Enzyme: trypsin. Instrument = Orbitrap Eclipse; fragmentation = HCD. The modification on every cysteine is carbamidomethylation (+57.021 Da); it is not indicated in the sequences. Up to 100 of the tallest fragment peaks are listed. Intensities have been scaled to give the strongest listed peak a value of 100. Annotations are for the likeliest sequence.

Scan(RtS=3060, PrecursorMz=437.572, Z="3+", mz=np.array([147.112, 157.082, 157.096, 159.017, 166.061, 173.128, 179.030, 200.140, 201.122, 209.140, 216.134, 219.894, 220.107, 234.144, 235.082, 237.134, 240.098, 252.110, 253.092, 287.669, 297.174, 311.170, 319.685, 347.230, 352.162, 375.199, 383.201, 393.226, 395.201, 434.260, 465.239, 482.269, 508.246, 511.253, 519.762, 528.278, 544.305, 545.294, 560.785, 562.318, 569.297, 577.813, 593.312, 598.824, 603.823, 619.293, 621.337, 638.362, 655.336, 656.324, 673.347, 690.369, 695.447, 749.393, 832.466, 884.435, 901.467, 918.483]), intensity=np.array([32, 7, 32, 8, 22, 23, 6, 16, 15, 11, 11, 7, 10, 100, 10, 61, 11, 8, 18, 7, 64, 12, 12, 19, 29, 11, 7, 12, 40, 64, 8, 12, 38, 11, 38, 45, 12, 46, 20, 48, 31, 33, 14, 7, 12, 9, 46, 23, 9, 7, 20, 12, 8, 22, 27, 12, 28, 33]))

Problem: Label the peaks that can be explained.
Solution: 147.112 y1, 234.144 y2, 347.230 y3, 434.260 y4, 562.318 y5, 690.369 y6, 918.483 y8, 528.278 y9(2+), 577.813 y10(2+), 157.096 b2, 393.226 b4, 508.246 b5, 621.337 b6, 311.170 b6(2+), 749.393 b7, 375.199 b7(2+), 216.134 y2-H2O, 544.305 y5-H2O, 545.294 y5-NH3, 673.347 y6-NH3, 901.467 y8-NH3, 519.762 y9-NH3(2+), 569.297 y10-NH3(2+), 173.128 int. SI-CO, 201.122 int. SI, 209.140 int. VH-CO, 237.134 int. VH, 253.092 int. HD, 352.162 int. VHD

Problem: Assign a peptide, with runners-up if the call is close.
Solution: GVVHDLQQSISK (confidence 99%)

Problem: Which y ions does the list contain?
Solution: y1, y2, y3, y4, y5, y6, y8, y9 and y10.